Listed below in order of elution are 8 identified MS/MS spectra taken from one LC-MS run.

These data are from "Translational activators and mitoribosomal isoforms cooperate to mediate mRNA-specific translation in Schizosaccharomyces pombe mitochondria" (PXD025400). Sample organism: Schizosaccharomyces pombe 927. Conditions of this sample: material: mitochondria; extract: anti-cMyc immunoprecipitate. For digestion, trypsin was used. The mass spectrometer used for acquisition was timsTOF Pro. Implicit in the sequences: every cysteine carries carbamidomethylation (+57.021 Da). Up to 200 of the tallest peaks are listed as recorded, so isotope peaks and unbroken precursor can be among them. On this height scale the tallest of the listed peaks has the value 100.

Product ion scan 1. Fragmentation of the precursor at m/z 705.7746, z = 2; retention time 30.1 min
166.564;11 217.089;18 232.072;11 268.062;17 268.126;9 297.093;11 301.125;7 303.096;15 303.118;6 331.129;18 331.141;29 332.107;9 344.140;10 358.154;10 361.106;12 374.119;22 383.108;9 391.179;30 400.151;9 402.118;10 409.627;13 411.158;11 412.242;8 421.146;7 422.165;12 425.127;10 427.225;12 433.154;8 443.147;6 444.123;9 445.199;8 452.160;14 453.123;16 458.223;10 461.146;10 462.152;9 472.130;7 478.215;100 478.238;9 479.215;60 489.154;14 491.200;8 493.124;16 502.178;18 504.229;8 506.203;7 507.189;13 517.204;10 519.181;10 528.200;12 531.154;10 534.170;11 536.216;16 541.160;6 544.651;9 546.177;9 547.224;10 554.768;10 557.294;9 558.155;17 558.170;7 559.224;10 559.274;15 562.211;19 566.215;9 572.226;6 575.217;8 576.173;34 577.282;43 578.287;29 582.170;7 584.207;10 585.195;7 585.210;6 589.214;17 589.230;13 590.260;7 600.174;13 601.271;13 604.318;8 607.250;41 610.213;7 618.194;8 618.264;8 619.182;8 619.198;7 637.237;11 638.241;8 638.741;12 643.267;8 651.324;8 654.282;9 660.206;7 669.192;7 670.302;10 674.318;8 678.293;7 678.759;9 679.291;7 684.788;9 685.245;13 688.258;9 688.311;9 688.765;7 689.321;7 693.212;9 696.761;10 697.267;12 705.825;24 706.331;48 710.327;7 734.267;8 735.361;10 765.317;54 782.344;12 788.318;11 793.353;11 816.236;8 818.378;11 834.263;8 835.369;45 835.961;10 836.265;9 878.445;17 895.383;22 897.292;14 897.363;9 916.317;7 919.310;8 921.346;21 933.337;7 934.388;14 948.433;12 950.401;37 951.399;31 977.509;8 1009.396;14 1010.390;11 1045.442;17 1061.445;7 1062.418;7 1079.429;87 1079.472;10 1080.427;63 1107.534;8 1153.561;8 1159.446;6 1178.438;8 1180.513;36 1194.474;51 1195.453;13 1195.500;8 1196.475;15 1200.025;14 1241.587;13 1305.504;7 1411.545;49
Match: SEDEDEEVSDEK, probability 0.99
Matched intensity: 33%
Cleavages seen: 7 of 11
Peak assignments: 332.107 -> b(3); 374.119 -> int(EDE); 391.179 -> y(3); 433.154 -> a(4); 443.147 -> b(4)-H2O; 461.146 -> b(4); 478.215 -> y(4); 479.215 -> y(4) isotope; 558.170 -> b(5)-H2O; 559.274 -> y(5)-H2O; 576.173 -> b(5); 577.282 -> y(5); 578.287 -> y(5) isotope; 589.230 -> y(10)-NH3++; 688.311 -> y(6)-H2O; 696.761 -> prec-H2O++; 697.267 -> prec-NH3++; 816.236 -> b(7)-H2O; 834.263 -> b(7); 835.369 -> y(7); 933.337 -> b(8); 950.401 -> y(8); 951.399 -> y(8) isotope; 1062.418 -> y(9)-NH3; 1079.429 -> y(9); 1080.427 -> y(9) isotope; 1194.474 -> y(10); 1305.504 -> y(11)-H2O

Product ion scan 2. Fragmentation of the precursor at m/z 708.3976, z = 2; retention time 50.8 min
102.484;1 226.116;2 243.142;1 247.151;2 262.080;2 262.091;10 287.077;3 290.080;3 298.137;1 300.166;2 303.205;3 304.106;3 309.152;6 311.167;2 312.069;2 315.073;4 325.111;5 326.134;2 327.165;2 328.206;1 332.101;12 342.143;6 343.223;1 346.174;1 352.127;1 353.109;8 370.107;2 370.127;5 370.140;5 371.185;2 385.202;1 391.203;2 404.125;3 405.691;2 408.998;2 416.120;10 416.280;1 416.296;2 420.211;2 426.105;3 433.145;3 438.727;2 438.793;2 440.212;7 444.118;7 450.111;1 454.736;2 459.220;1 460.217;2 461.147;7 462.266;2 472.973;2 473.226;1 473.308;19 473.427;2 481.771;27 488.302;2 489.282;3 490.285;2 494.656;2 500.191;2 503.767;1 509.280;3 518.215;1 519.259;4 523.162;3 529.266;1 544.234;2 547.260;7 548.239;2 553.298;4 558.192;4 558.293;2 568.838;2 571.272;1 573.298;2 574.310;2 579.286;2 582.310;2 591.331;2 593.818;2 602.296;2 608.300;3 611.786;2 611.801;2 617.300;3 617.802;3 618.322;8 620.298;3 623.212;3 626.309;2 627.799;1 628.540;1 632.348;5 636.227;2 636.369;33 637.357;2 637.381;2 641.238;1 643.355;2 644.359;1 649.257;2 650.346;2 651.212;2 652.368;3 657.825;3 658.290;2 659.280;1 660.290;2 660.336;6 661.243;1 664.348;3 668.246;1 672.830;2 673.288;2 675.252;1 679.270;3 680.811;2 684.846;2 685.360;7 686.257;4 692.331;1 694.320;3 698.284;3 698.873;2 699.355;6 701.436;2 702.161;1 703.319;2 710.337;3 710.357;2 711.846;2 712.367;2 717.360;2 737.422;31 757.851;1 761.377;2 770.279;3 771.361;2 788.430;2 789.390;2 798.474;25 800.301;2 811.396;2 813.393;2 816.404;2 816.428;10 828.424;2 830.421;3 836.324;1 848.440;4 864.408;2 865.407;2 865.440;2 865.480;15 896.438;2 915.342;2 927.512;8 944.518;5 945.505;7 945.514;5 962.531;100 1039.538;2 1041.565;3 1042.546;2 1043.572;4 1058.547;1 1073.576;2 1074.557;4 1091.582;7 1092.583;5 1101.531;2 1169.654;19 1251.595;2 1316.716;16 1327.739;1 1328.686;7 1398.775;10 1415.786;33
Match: VFKNEPNVEIVK, probability 0.90
Matched intensity: 16%
Cleavages seen: 7 of 11
Peak assignments: 488.302 -> y(4); 489.282 -> b(4); 490.285 -> b(4) isotope; 529.266 -> b(9)++; 618.322 -> b(5); 650.346 -> y(11)-NH3++; 798.474 -> y(7); 811.396 -> b(7)-H2O; 927.512 -> y(8); 1039.538 -> b(9)-H2O; 1041.565 -> y(9); 1169.654 -> y(10); 1316.716 -> y(11); 1415.786 -> prec

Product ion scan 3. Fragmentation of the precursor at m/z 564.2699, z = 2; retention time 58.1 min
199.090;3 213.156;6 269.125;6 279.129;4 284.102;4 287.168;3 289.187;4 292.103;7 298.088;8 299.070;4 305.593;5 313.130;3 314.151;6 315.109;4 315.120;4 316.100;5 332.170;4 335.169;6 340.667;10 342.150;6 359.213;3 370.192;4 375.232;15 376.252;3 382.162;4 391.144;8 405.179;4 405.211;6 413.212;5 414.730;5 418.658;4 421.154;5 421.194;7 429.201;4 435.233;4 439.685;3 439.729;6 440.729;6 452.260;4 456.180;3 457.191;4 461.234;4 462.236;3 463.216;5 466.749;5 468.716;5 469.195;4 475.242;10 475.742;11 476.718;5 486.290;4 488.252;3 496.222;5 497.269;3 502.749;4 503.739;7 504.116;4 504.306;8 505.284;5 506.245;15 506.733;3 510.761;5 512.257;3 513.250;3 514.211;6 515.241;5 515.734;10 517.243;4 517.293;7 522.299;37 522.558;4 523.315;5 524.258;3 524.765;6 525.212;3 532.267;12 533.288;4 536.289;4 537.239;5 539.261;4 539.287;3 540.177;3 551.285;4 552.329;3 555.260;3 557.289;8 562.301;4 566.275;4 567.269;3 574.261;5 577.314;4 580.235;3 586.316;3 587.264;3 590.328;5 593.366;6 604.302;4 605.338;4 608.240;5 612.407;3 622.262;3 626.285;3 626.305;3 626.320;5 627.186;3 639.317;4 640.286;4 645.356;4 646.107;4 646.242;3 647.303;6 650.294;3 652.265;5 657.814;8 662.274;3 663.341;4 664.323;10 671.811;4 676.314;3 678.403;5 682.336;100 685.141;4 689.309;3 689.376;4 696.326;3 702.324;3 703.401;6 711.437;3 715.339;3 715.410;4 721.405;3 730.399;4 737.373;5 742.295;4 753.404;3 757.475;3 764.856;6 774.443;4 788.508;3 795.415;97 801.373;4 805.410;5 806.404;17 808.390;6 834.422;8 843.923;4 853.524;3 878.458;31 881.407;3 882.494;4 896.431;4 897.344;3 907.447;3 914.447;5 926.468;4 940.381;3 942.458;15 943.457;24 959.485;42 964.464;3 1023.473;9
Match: NAM[Oxidation]LCFTVR, probability 0.99
Matched intensity: 30%
Cleavages seen: 5 of 8
Peak assignments: 269.125 -> b(3)-CH4SO; 315.109 -> b(3)-H2O; 316.100 -> b(3)-NH3; 375.232 -> y(3); 421.154 -> int(M[Oxidation]LC); 463.216 -> y(7)-NH3++; 505.284 -> y(4)-NH3; 522.299 -> y(4); 532.267 -> prec-CH4SO++; 555.260 -> prec-H2O++; 664.323 -> y(5)-H2O; 682.336 -> y(5); 689.309 -> b(6)-CH4SO; 795.415 -> y(6); 942.458 -> y(7)

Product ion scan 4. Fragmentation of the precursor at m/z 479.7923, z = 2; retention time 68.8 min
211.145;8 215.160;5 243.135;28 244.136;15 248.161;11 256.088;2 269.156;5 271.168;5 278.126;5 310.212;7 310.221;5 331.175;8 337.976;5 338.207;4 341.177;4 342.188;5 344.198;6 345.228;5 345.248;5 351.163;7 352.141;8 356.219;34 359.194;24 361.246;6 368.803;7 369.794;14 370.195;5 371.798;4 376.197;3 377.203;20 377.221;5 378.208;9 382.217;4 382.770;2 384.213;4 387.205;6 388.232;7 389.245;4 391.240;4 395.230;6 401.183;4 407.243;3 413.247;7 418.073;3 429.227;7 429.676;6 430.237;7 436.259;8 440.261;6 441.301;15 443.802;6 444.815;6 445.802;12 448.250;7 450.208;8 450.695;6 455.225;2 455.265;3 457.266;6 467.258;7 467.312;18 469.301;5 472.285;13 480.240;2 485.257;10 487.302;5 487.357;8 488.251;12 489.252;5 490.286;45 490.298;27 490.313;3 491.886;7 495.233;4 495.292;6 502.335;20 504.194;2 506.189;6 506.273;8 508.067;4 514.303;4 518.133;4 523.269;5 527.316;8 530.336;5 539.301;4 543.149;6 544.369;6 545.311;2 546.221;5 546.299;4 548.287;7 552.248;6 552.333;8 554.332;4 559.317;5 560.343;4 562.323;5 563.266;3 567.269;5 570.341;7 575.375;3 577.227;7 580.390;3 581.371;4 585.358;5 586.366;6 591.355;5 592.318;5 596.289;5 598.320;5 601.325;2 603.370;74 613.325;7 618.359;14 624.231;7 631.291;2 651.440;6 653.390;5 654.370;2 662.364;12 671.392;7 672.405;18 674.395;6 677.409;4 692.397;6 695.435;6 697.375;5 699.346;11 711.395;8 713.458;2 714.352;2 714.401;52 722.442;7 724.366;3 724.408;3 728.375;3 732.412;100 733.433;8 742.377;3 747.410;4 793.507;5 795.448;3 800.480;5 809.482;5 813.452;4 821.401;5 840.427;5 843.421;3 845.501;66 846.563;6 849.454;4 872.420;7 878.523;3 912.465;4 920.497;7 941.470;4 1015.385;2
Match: ILELLETK, probability 0.99
Matched intensity: 35%
Cleavages seen: 6 of 7
Peak assignments: 248.161 -> y(2); 338.207 -> b(3)-H2O; 356.219 -> b(3); 359.194 -> y(3)-H2O; 377.203 -> y(3); 378.208 -> y(3) isotope; 457.266 -> int(LLET); 469.301 -> b(4); 485.257 -> int(ELLE); 490.286 -> y(4); 585.358 -> y(5)-H2O; 603.370 -> y(5); 714.401 -> y(6)-H2O; 732.412 -> y(6); 845.501 -> y(7)

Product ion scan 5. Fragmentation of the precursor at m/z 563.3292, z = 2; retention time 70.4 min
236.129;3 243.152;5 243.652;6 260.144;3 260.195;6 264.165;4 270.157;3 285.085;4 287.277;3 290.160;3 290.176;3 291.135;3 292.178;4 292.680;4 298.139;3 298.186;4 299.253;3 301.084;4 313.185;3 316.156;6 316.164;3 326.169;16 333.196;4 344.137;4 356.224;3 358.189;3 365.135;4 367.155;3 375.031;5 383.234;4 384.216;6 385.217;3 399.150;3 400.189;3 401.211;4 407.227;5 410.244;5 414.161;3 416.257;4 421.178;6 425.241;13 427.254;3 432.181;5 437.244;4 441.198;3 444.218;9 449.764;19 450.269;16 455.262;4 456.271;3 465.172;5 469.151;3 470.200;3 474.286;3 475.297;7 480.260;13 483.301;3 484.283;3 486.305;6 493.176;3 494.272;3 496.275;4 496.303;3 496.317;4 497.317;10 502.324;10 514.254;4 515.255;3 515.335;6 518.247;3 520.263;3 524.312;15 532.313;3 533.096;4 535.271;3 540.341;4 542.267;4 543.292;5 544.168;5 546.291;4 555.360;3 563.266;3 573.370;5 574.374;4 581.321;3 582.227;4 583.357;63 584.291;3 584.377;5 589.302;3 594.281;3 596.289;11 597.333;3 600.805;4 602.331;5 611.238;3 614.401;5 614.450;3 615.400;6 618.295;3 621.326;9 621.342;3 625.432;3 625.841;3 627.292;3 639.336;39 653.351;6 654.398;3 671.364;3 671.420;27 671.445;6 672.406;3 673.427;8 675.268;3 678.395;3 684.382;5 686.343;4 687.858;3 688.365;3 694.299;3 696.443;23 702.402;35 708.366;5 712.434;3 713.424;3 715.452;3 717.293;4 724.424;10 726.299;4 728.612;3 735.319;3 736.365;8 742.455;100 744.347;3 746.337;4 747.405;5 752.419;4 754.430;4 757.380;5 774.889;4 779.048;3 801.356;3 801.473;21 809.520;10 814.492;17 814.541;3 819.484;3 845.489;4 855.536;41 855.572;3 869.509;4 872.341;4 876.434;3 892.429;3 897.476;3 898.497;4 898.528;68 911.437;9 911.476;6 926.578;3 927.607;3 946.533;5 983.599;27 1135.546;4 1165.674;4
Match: NIPVEVVDLK, probability 0.99
Matched intensity: 16%
Cleavages seen: 6 of 9
Peak assignments: 260.195 -> y(2); 407.227 -> b(4)-NH3; 449.764 -> y(8)++; 450.269 -> y(8)++ isotope; 474.286 -> y(4); 555.360 -> y(5)-H2O; 573.370 -> y(5); 684.382 -> y(6)-H2O; 702.402 -> y(6); 801.473 -> y(7); 898.528 -> y(8)

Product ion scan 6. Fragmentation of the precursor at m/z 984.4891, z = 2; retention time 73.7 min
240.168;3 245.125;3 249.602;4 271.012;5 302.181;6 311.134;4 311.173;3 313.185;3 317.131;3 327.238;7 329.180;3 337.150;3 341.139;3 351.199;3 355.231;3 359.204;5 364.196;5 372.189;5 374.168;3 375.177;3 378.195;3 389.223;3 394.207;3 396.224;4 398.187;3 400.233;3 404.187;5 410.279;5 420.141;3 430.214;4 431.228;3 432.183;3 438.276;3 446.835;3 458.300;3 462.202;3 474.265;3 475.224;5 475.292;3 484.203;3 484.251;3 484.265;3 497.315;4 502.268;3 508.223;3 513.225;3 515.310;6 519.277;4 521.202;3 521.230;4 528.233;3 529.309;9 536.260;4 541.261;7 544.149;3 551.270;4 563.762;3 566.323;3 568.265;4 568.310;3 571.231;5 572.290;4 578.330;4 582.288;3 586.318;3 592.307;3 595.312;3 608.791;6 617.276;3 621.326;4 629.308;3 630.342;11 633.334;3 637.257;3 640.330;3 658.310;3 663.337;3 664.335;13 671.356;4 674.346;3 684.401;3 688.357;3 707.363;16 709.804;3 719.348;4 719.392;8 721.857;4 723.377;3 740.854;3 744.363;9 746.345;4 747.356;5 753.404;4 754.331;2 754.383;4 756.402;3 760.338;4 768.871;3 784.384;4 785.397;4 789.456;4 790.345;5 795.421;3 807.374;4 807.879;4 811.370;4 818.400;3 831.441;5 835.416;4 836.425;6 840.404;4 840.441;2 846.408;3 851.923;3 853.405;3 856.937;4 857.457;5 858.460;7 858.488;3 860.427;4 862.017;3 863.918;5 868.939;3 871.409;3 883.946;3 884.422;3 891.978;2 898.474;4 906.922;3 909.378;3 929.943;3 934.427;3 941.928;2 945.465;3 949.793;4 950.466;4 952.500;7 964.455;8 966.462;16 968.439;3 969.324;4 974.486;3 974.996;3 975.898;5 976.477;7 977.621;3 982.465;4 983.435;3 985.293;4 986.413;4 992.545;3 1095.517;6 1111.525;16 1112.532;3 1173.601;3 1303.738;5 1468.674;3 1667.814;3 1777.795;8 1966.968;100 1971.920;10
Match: LAGIM[Oxidation]QNIFEQSTDVASK, probability 0.90
Matched intensity: 12%
Cleavages seen: 9 of 17
Peak assignments: 327.238 -> a(4); 355.231 -> b(4); 484.251 -> b(5)-H2O; 502.268 -> b(5); 519.277 -> y(5); 707.363 -> y(7); 744.363 -> b(7); 807.374 -> y(14)++; 807.879 -> y(14)++ isotope; 835.416 -> y(8); 857.457 -> b(8); 863.918 -> y(15)++; 964.455 -> y(9); 1111.525 -> y(10); 1112.532 -> y(10) isotope

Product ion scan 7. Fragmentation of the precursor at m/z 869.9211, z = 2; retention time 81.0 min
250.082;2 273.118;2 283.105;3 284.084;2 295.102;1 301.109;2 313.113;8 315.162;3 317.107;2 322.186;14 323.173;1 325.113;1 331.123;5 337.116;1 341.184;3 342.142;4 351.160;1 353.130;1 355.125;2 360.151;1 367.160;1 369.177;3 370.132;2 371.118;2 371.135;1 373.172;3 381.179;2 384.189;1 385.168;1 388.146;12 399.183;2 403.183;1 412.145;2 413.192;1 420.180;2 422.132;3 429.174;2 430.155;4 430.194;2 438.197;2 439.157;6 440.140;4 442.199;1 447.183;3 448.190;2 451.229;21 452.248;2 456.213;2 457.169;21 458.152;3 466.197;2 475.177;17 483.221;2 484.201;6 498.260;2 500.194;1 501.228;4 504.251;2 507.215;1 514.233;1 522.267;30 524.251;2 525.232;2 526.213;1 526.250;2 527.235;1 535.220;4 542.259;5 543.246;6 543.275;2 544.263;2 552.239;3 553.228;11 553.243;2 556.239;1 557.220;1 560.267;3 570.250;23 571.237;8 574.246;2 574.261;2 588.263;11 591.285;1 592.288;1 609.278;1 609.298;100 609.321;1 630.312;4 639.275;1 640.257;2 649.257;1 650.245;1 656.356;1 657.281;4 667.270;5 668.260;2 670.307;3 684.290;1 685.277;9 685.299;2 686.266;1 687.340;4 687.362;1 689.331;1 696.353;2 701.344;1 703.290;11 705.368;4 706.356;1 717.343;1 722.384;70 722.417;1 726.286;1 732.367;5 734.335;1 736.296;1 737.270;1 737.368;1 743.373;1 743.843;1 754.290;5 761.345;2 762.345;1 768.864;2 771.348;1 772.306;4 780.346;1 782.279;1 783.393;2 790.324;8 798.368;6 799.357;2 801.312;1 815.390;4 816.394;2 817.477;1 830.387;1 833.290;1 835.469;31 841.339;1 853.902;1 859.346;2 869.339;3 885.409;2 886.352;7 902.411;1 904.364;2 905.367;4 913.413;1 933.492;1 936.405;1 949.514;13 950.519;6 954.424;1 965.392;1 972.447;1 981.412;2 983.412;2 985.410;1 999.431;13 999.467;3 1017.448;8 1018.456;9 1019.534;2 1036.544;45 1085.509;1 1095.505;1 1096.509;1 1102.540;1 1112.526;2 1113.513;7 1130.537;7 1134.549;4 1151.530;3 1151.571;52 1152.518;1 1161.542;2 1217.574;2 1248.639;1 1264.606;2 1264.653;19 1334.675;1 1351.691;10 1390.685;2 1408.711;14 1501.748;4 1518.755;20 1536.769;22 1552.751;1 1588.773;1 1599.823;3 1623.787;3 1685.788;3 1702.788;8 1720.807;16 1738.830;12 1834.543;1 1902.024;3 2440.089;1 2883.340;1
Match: DSQGSLDSNLLSAEFR, probability 0.99
Matched intensity: 69%
Cleavages seen: 14 of 15
Peak assignments: 273.118 -> int(SQG); 313.113 -> b(3)-H2O; 317.107 -> int(DSN); 322.186 -> y(2); 331.123 -> b(3); 360.151 -> a(4); 370.132 -> b(4)-H2O; 371.118 -> b(4)-NH3; 373.172 -> int(GSLD); 388.146 -> b(4); 403.183 -> int(SLDS); 430.194 -> int(LDSN); 447.183 -> a(5); 448.190 -> a(5) isotope; 451.229 -> y(3); 457.169 -> b(5)-H2O; 458.152 -> b(5)-NH3; 475.177 -> b(5); 504.251 -> y(4)-H2O; 522.267 -> y(4); 560.267 -> a(6); 570.250 -> b(6)-H2O; 571.237 -> b(6)-NH3; 588.263 -> b(6); 591.285 -> y(5)-H2O; 609.298 -> y(5); 685.277 -> b(7)-H2O; 686.266 -> b(7)-NH3; 696.353 -> y(13)-NH3++; 703.290 -> b(7); 722.384 -> y(6); 772.306 -> b(8)-H2O; 790.324 -> b(8); 835.469 -> y(7); 886.352 -> b(9)-H2O; 904.364 -> b(9); 949.514 -> y(8); 950.519 -> y(8) isotope; 999.431 -> b(10)-H2O; 1017.448 -> b(10); 1018.456 -> b(10) isotope; 1036.544 -> y(9); 1102.540 -> a(11); 1112.526 -> b(11)-H2O; 1113.513 -> b(11)-NH3; 1130.537 -> b(11); 1134.549 -> y(10)-NH3; 1151.571 -> y(10); 1217.574 -> b(12); 1264.653 -> y(11); 1334.675 -> y(12)-NH3; 1351.691 -> y(12); 1390.685 -> y(13)-H2O; 1408.711 -> y(13); 1518.755 -> y(14)-H2O; 1536.769 -> y(14); 1623.787 -> y(15); 1738.830 -> prec

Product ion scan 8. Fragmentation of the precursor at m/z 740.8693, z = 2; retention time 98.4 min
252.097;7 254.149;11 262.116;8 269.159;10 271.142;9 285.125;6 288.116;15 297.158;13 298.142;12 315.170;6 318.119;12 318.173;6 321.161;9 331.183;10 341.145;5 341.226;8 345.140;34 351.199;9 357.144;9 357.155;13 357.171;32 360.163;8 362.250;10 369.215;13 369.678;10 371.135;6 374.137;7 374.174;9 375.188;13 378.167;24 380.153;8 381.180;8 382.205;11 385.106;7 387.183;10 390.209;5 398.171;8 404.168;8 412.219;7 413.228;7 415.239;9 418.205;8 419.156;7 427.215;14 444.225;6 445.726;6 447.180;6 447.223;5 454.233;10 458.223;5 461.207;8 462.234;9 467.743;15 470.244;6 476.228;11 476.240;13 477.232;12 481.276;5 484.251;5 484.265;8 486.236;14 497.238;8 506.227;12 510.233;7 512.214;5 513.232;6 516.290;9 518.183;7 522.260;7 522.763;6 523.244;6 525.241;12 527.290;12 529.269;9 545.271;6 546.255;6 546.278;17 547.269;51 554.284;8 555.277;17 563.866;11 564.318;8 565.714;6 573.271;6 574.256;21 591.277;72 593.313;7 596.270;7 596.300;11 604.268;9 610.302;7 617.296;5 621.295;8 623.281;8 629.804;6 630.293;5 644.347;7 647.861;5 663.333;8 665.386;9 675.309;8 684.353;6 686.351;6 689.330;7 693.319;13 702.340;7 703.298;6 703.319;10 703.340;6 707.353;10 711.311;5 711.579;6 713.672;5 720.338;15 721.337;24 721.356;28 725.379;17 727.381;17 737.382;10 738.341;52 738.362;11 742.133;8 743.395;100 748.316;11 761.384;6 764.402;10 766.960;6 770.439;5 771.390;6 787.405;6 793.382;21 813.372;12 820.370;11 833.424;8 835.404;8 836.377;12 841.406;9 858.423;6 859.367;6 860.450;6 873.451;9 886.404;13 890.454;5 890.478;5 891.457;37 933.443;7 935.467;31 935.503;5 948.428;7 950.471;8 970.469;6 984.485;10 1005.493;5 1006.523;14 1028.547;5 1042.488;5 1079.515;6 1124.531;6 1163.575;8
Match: NVTFEFPVATGEGL, probability 0.99
Matched intensity: 34%
Cleavages seen: 9 of 13
Peak assignments: 297.158 -> b(3)-H2O; 298.142 -> b(3)-NH3; 315.170 -> b(3); 318.173 -> y(3); 345.140 -> int(TGEG); 357.171 -> y(4)-H2O; 369.215 -> int(PVAT); 374.174 -> int(EFP); 375.188 -> y(4); 378.167 -> int(TFE); 444.225 -> b(4)-H2O; 458.223 -> y(5)-H2O; 462.234 -> b(4); 476.240 -> y(5); 477.232 -> int(VTFE); 529.269 -> y(6)-H2O; 547.269 -> y(6); 555.277 -> int(PVATGE); 573.271 -> b(5)-H2O; 574.256 -> b(5)-NH3; 591.277 -> b(5); 720.338 -> b(6)-H2O; 725.379 -> y(8)-H2O; 738.341 -> b(6); 743.395 -> y(8); 835.404 -> b(7); 890.454 -> y(9); 1005.493 -> b(9); 1163.575 -> b(11)